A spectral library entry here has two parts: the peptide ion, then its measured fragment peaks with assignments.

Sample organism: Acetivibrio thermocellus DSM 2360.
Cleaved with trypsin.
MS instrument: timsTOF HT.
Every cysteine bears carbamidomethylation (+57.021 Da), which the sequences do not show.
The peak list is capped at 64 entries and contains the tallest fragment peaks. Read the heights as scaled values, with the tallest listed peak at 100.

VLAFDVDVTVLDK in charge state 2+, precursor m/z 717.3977
#1 (213.161,32) (b2)
#2 (219.113,9)
#3 (279.099,42)
#4 (284.198,38) (b3)
#5 (327.174,11)
#6 (333.194,30)
#7 (334.139,17) (int(AFD))
#8 (342.184,9)
#9 (348.118,43)
#10 (366.129,32)
#11 (375.222,15) (y3)
#12 (385.172,18)
#13 (391.163,16)
#14 (400.144,9)
#15 (404.231,22)
#16 (409.169,12)
#17 (419.157,40)
#18 (424.181,11)
#19 (433.206,12) (int(AFDV))
#20 (437.166,17)
#21 (458.241,9)
#22 (458.749,12)
#23 (474.289,17) (y4)
#24 (477.197,14) (int(FDVD))
#25 (483.195,10)
#26 (503.300,20)
#27 (512.233,15)
#28 (513.231,17)
#29 (515.270,11)
#30 (546.287,19) (b5)
#31 (548.238,13)
#32 (549.234,12)
#33 (553.224,12)
#34 (562.230,10)
#35 (575.339,36) (y5)
#36 (586.249,10)
#37 (587.248,10)
#38 (588.744,9)
#39 (604.349,52)
#40 (605.261,20)
#41 (659.304,12)
#42 (669.276,14)
#43 (674.405,24) (y6)
#44 (688.294,15)
#45 (706.303,11)
#46 (730.330,15)
#47 (740.317,24)
#48 (748.356,9)
#49 (758.327,12)
#50 (760.388,10) (b7)
#51 (789.434,65) (y7)
#52 (847.447,100)
#53 (850.430,38)
#54 (859.431,37)
#55 (871.419,13)
#56 (888.504,39) (y8)
#57 (916.483,20)
#58 (960.528,32)
#59 (1003.530,64) (y9)
#60 (1031.563,21)
#61 (1123.454,9)
#62 (1150.598,44) (y10)
#63 (1176.473,9)
#64 (1221.633,60) (y11)
Assignment confidence: very strong, 99%

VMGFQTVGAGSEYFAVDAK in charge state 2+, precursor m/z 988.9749
#1 (279.132,14)
#2 (329.181,31) (int(QTV))
#3 (333.175,38) (y3)
#4 (389.220,14)
#5 (407.212,45) (a4)
#6 (416.192,16)
#7 (429.237,13)
#8 (432.241,24) (y4)
#9 (434.202,17) (int(GFQT))
#10 (435.204,30) (b4)
#11 (440.214,14)
#12 (452.236,16)
#13 (467.182,13)
#14 (503.282,47) (y5)
#15 (515.258,36) (y9 2+)
#16 (533.275,20)
#17 (547.230,16)
#18 (552.273,16)
#19 (556.269,15)
#20 (563.265,39) (b5)
#21 (589.306,29)
#22 (603.309,33)
#23 (614.325,16)
#24 (617.314,18)
#25 (632.352,14) (y6-H2O)
#26 (646.302,44) (b6-H2O)
#27 (650.337,21)
#28 (664.310,49) (b6)
#29 (695.825,14)
#30 (709.391,21)
#31 (719.366,16)
#32 (736.384,14)
#33 (740.379,15)
#34 (745.360,62) (b7-H2O)
#35 (747.358,20)
#36 (763.375,74) (b7)
#37 (771.875,23) (y15 2+)
#38 (792.849,18)
#39 (802.334,17)
#40 (804.392,22)
#41 (806.388,15)
#42 (820.393,13) (b8)
#43 (852.475,15)
#44 (852.918,15)
#45 (873.423,18) (b9-H2O)
#46 (877.420,13)
#47 (891.434,30) (b9)
#48 (932.954,14)
#49 (949.488,20)
#50 (949.989,26)
#51 (970.477,14)
#52 (979.483,39)
#53 (979.963,63)
#54 (979.970,76) (p-H2O 2+)
#55 (990.934,18)
#56 (1007.495,19)
#57 (1064.501,15)
#58 (1086.500,64) (y10)
#59 (1108.533,17)
#60 (1157.554,26) (y11)
#61 (1214.571,100) (y12)
#62 (1216.583,22)
#63 (1314.632,24)
#64 (1414.692,16) (y14)
Assignment confidence: very strong, 99%

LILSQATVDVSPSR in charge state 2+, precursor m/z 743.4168
#1 (227.177,39) (b2)
#2 (269.124,10)
#3 (295.237,10)
#4 (311.172,22) (int(LSQ-H2O))
#5 (329.184,21) (int(LSQ))
#6 (330.183,10)
#7 (340.260,50) (b3)
#8 (353.160,12)
#9 (359.205,31) (y3)
#10 (399.293,10)
#11 (440.247,10)
#12 (444.206,10)
#13 (444.316,18)
#14 (446.236,66) (y4)
#15 (450.275,12)
#16 (470.226,10)
#17 (501.261,27)
#18 (504.718,13)
#19 (513.302,32)
#20 (521.266,28) (y10-H2O 2+)
#21 (530.273,11) (y10 2+)
#22 (537.341,20) (b5-H2O)
#23 (545.299,24) (y5)
#24 (555.349,32) (b5)
#25 (563.352,27)
#26 (565.283,14) (y11-NH3 2+)
#27 (569.332,10)
#28 (573.789,28) (y11 2+)
#29 (590.229,14)
#30 (595.313,11)
#31 (599.319,12)
#32 (599.394,22)
#33 (607.306,13)
#34 (609.758,10)
#35 (612.816,12)
#36 (621.329,10) (y12-H2O 2+)
#37 (621.821,30) (y12-NH3 2+)
#38 (622.330,14)
#39 (626.388,26) (b6)
#40 (630.325,29) (y12 2+)
#41 (643.332,22)
#42 (660.327,36) (y6)
#43 (662.319,11)
#44 (670.311,17)
#45 (686.874,19) (y13 2+)
#46 (702.350,11)
#47 (727.443,10) (b7)
#48 (752.420,10)
#49 (759.395,66) (y7)
#50 (760.408,24)
#51 (764.360,13)
#52 (806.278,10)
#53 (860.452,100) (y8)
#54 (862.449,22)
#55 (868.884,11)
#56 (877.390,11)
#57 (878.400,14)
#58 (931.486,63) (y9)
#59 (932.477,27)
#60 (981.951,11)
#61 (1060.534,14)
#62 (1146.575,43) (y11)
#63 (1259.668,18) (y12)
#64 (1260.657,31)
Assignment confidence: very strong, 99%